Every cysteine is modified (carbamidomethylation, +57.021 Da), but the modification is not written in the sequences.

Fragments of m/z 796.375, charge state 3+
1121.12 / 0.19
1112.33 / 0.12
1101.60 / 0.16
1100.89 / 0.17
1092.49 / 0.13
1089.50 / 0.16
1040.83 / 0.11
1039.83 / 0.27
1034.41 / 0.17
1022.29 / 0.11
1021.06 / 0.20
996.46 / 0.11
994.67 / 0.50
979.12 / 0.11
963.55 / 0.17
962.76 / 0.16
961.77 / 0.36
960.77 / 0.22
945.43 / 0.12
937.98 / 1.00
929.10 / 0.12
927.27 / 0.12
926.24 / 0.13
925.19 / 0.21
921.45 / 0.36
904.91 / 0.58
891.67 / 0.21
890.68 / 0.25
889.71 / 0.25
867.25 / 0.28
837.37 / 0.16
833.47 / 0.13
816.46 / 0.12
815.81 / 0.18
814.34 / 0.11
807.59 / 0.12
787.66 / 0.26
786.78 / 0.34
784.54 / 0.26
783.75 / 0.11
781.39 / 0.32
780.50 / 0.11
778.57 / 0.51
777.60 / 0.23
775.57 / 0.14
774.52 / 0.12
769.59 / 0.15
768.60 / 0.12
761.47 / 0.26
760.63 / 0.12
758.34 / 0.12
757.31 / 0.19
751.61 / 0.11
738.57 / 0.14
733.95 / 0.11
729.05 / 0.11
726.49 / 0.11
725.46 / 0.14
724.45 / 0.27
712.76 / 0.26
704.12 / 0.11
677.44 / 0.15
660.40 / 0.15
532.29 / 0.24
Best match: SVDETTQAMAFDGINFQGQSLK
Conf.: 90%
Monoisotopic mass: 2386.1111 Da; Intensity explained: 23%; Backbone bonds with an ion: 9 of 21; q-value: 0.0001; Residues the ladder does not order: S1-E4, T5-Q7, A10-I14, Q17-Q19, S20-L21
Ion assignments: y6 = 660.40 | y7 = 807.59 | y8 = 921.45 | y14^2 = 778.57 | y18^2 = 979.12 | b7 = 761.47 | b9 = 963.55 | b14^2 = 733.95 | b19^2 = 1021.06 | b21^2 = 1121.12 | b9-H2O = 945.43 | y5 or b5 = 532.29 | y12^2 or b13^2 = 677.44 | b8-H2O or y15^2 = 814.34 | b10 or y9 = 1034.41

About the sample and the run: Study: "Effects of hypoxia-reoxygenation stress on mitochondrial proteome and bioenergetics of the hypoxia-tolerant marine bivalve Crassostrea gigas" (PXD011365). Organism of origin: Magallana gigas. Recorded for this sample: material: gill mitochondria; extract: phosphoprotein-enriched mitochondrial proteins. Digestion protease: trypsin. Fragment masses are of low resolution, good to about 0.5 m/z.